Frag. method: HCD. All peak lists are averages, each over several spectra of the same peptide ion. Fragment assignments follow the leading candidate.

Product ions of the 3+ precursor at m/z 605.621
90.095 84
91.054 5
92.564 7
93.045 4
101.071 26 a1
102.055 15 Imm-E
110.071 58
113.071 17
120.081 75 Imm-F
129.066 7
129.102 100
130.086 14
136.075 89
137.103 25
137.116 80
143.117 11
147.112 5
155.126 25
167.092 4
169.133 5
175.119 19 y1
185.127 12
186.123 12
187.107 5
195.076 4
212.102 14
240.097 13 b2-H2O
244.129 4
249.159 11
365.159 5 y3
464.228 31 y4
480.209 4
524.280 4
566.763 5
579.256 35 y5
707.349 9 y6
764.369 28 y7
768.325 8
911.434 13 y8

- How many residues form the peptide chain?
  15 residues long.

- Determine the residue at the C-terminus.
  Arginine, R.

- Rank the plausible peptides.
  QEKDFQQFGKDVCSR (99%)

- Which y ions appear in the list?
  y1, y3, y4, y5, y6, y7 and y8.

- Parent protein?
  Uncharacterized protein YggN (yggN, P0ADS9), residues 209 to 223.